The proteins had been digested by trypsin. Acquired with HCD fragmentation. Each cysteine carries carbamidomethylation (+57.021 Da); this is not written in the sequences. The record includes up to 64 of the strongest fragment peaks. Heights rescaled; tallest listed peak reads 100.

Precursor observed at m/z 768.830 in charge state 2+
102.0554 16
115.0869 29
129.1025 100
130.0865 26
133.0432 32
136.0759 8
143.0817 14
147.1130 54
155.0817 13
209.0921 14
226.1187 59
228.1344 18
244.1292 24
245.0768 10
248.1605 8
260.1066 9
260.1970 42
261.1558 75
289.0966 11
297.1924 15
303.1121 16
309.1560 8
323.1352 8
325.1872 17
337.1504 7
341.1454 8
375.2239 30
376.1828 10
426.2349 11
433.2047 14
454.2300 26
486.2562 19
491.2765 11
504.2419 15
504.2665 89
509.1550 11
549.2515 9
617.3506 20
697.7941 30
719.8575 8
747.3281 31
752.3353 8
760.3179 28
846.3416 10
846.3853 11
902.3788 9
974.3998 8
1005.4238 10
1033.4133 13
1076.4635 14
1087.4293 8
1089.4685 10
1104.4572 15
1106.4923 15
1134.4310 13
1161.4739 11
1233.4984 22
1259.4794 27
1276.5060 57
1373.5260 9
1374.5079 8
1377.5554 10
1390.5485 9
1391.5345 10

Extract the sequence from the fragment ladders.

In neutral form, the 2+ precursor at m/z 768.830 has a mass of 1535.645 Da.

y ions in order from the C-terminus, measured from water plus a proton (19.018):
y1 147.1130: +128.0952 = K
y2 261.1558: +114.0428 = N
y3 376.1828: +115.0270 = D
y4 433.2047: +57.0219 = G
y5 504.2419: +71.0372 = A
y? 1106.4923: +602.2504 = a gap that this step does not resolve
How far from the last y ion to MH+? 430.16 = a gap that this step does not resolve

b series, N-terminal end first, starting from the mass of a proton (1.007):
b? 143.0817: +142.0744 = perhaps A + A
b? 303.1121: +160.0304 = C(+57.02)
b? 902.3788: +599.2667 = a gap that this step does not resolve
b? 1033.4133: +131.0345 = M
b? 1104.4572: +71.0439 = A
b? 1161.4739: +57.0167 = G
b? 1276.5060: +115.0321 = D
b? 1390.5485: +114.0425 = N
Mass difference, last b ion to MH+ minus H2O: 128.09 = K

Joining the ladders at b 303.1121 and y 1106.4923: 128.06 = Q
Joining the ladders at b 902.3788 and y 1106.4923: 471.21 = a gap that this step does not resolve

These steps get as far as <gap 142.0744>CQ<gap 471.21>MAGDNK, leaving the gaps open.

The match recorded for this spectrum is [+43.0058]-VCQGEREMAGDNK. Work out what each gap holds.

- [+43.0058]-V: calculated 142.074, observed 142.0744
- GERE: calculated 471.208, observed 471.21
Its calculated mass is 1535.646 Da, and the precursor gives 1535.645.

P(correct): 99%
Peaks accounted for:
102.0554: imm E
115.0869: a(1)
129.1025: y(1)-H2O
130.0865: y(1)-NH3
133.0432: imm C(cam)
143.0817: b(1)
147.1130: y(1)
244.1292: y(2)-NH3
260.1066: int(MAG)
261.1558: y(2)
289.0966: int(CQ)
303.1121: b(2)
376.1828: y(3)
433.2047: y(4)
504.2419: y(5)
697.7941: y(12)^2+
760.3179: precursor-NH3^2+
902.3788: b(7)
1005.4238: a(8)
1033.4133: b(8)
1076.4635: a(9)
1087.4293: b(9)-NH3
1089.4685: y(10)-NH3
1104.4572: b(9)
1106.4923: y(10)
1161.4739: b(10)
1259.4794: b(11)-NH3
1276.5060: b(11)
1373.5260: b(12)-NH3
1377.5554: y(12)-NH3
1390.5485: b(12)